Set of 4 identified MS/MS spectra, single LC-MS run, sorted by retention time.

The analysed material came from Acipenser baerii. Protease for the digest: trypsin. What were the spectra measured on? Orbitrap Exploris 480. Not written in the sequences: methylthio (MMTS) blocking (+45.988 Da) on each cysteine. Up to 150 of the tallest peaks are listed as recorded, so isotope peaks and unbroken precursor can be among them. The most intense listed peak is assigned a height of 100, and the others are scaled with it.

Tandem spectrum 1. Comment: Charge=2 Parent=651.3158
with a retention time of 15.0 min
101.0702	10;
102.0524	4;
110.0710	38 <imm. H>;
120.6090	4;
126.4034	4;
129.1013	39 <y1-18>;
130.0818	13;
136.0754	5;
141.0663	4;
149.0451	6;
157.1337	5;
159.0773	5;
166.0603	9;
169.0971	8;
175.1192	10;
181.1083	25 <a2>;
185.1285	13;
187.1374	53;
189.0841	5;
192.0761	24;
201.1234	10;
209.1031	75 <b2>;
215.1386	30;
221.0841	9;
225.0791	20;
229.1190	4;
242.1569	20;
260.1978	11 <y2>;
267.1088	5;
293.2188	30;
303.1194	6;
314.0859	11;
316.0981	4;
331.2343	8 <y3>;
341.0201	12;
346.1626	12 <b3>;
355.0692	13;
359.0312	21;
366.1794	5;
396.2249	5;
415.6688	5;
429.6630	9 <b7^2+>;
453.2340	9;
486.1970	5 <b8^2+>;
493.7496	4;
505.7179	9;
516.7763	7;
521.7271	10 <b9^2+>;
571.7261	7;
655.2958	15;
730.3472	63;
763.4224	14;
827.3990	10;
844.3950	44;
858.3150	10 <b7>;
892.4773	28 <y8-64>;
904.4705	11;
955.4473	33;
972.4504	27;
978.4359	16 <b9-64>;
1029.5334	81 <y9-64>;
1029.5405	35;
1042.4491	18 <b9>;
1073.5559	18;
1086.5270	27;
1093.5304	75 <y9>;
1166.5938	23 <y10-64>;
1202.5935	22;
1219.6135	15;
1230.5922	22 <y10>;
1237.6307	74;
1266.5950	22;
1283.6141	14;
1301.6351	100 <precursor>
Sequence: AHHEDM(+15.99)VLALK with a sodium ion in place of a proton (+21.982 Da); the site is not settled
Confidence: high, 90%

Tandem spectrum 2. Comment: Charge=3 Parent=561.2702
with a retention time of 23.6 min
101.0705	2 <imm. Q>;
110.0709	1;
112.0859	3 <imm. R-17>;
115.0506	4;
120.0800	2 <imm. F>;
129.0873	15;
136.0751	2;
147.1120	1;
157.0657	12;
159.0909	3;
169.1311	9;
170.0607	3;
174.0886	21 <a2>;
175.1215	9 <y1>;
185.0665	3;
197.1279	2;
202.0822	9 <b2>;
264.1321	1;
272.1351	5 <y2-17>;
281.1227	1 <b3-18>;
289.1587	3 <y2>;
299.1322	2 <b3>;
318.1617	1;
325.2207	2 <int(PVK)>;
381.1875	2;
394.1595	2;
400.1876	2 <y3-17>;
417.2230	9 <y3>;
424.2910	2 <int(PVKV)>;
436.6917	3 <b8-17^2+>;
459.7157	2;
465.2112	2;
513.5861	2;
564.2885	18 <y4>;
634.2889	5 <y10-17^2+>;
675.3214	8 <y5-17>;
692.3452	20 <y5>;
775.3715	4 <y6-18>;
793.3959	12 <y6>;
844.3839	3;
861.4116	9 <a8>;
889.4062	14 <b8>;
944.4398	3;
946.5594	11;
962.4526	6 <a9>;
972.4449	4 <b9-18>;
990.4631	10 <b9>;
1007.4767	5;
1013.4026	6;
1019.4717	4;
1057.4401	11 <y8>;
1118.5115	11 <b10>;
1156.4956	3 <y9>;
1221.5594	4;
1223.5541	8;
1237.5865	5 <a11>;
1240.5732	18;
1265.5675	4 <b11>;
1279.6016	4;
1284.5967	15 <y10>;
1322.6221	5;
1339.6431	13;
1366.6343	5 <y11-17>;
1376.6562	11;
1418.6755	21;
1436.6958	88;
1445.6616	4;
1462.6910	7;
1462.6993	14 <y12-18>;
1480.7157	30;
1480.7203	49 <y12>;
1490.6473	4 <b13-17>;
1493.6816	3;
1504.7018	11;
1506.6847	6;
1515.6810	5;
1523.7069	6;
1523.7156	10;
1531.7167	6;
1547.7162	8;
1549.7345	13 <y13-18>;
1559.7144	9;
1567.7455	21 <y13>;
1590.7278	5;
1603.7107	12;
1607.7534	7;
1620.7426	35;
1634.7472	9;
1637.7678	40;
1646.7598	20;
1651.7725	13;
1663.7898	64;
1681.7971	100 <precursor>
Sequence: NSPVKVPETQFQNR with a calcium ion in place of two protons (+37.947 Da) (unlocalised)
Confidence: high, 90%

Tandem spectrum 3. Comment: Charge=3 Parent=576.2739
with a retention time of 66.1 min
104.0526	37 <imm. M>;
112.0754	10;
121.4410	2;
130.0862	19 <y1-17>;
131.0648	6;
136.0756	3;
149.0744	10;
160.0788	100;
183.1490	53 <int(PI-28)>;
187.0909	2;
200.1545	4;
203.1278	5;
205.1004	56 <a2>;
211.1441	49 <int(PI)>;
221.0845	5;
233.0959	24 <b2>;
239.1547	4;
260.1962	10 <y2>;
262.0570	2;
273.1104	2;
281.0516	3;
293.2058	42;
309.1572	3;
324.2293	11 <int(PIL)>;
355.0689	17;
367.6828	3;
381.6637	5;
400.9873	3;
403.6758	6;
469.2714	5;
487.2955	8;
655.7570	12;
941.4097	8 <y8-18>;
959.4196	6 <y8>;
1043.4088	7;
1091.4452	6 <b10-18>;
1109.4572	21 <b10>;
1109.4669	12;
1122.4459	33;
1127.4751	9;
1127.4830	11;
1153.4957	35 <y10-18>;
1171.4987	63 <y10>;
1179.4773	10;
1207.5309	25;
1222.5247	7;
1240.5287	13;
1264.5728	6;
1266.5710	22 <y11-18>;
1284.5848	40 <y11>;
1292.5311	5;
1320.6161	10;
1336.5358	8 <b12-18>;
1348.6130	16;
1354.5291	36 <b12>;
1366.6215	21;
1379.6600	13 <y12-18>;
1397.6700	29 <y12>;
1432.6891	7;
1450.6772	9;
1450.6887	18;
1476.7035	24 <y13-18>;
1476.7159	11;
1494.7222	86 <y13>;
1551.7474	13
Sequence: MTPILPDSTDMNILK with a calcium ion in place of two protons (+37.947 Da); the site is not settled
Confidence: high, 90%

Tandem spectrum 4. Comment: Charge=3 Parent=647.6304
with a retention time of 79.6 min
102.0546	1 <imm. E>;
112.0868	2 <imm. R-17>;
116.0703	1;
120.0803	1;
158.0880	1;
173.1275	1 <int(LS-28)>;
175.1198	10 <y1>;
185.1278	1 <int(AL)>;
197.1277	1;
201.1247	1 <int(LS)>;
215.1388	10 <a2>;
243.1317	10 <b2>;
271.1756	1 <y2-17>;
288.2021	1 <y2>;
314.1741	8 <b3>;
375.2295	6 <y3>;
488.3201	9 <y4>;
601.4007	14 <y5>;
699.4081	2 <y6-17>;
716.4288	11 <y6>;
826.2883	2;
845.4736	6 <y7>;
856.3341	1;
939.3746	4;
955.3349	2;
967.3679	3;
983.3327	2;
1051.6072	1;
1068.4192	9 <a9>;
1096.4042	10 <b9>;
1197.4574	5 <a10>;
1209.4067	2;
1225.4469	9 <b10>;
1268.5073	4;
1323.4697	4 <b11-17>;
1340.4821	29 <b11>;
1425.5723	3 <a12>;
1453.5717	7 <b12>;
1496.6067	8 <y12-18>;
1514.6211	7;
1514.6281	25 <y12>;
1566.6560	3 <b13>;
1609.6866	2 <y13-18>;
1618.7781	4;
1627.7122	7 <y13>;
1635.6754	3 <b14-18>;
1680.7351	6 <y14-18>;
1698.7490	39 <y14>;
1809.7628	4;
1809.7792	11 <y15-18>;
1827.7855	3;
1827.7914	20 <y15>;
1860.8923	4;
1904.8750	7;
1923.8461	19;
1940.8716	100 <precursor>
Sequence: LEALPCQQEEDLLSLR with a calcium ion in place of two protons (+37.947 Da) (unlocalised)
Confidence: high, 90%